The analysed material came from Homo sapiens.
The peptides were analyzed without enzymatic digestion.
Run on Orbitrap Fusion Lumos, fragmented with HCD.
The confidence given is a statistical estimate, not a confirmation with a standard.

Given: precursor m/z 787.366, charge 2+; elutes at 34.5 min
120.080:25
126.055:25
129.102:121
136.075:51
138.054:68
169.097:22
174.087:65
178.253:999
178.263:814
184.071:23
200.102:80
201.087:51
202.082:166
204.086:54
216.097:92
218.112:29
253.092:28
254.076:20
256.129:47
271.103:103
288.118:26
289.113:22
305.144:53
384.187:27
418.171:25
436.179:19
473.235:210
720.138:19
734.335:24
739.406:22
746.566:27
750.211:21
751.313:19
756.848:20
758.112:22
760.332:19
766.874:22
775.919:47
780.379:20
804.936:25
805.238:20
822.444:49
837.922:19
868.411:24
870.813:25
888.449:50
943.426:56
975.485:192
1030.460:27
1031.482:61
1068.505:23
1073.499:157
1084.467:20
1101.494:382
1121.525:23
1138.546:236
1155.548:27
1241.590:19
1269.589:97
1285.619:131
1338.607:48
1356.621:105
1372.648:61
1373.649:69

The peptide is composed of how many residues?
It has 15 residues.

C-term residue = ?
Alanine, A.

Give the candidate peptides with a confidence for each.
NSSFYSTRSAPASQA
Probability: 0.99

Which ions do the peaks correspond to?
1101.49 = b10; 1138.55 = y11; 473.24 = y5; 975.49 = y10; 202.08 = b2; 1073.50 = a10; 1285.62 = y12; 1356.62 = b13; 271.10 = b3-H2O; 1269.59 = b12; 216.10 = internal-SQ; 200.10 = y2-H2O; 1373.65 = y13 isotope; 174.09 = a2; 1372.65 = y13; 943.43 = b8; 305.14 = y3; 201.09 = y2-NH3; 136.08 = imm(Y); 888.45 = y9; 1338.61 = b13-H2O; 256.13 = internal-SAP; 218.11 = y2; 384.19 = internal-PASQ; 1030.46 = b9; 288.12 = y3-NH3; 418.17 = b4-H2O; 120.08 = imm(F); 734.34 = b14-NH3 2+; 184.07 = b2-H2O; 1121.53 = y11-NH3; 169.10 = internal-AP; 289.11 = b3; 1084.47 = b10-NH3; 436.18 = b4; 1241.59 = a12